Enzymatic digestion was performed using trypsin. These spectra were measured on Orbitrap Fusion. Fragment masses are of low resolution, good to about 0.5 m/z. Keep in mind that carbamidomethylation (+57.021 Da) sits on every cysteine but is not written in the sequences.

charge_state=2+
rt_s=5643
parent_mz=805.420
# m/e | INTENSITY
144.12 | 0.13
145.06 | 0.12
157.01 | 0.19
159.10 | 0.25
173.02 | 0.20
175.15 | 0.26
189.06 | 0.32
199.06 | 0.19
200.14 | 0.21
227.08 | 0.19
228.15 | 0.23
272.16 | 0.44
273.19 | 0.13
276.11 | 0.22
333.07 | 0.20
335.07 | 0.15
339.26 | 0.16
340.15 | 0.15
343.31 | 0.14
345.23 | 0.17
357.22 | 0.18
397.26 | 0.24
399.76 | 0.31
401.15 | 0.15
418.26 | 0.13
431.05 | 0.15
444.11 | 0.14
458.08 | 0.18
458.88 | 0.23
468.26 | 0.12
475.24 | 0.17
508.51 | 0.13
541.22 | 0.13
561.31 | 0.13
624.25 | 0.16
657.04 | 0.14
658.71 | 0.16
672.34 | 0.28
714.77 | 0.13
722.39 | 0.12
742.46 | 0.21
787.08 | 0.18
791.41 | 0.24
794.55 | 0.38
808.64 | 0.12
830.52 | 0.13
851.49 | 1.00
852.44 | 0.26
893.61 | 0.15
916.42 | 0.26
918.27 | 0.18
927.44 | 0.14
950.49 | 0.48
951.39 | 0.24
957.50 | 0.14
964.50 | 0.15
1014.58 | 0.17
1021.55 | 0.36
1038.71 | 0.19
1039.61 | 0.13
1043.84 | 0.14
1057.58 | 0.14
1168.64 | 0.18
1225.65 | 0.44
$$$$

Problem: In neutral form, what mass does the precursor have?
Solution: 1608.825 Da. Working: subtract the proton mass 1.00728 from the m/z, then multiply by 2.

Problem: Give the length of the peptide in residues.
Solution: Its length is 16 residues.

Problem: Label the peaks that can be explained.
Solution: y1 +R (175.15) | y7 (794.55) | y8 +G (851.49) | y9 +V (950.49) | y10 +A (1021.55) | y11 +F (1168.64) | y12 +G (1225.65) | b3 +VDG (272.16) | a6 (561.31) | a4 or y3-H2O (357.22) | y8 isotope (852.44) | y9 isotope (951.39)

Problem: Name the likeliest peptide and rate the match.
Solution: VDGIGFAVGGFTNLSR, probability 0.99

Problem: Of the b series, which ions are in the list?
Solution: b3.